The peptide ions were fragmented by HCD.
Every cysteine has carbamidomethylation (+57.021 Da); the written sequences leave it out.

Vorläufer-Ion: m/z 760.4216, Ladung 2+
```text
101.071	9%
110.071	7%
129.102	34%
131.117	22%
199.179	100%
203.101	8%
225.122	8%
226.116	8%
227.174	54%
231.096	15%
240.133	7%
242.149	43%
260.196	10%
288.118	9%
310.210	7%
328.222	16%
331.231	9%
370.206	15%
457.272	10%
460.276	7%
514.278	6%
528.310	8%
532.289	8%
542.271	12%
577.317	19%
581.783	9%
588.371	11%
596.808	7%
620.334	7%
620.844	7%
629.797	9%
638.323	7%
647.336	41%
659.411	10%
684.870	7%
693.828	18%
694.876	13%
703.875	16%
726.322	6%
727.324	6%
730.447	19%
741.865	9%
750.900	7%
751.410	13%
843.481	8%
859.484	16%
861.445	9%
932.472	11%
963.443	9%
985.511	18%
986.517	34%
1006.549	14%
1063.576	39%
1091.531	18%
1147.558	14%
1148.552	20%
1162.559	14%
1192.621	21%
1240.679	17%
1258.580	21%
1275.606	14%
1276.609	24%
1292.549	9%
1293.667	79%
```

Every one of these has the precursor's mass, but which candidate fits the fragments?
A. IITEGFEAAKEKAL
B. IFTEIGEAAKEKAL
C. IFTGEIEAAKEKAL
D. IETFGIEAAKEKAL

The answer is IITEGFEAAKEKAL, option A.

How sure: 0.99
Fragment annotation:
331.23  y3
460.28  y4
588.37  y5
659.41  y6
730.45  y7
859.48  y8
1006.55  y9
1063.58  y10
532.29  y10++
1192.62  y11
596.81  y11++
1293.67  y12
647.34  y12++
703.88  y13++
227.17  b2
328.22  b3
457.27  b4
514.28  b5
861.45  b8
932.47  b9
694.88  b13++
638.32  y12-H2O++
310.21  b3-H2O
199.18  a2
751.41  prec-H2O++
203.10  internal TE-CO
231.10  internal TE
288.12  internal TEG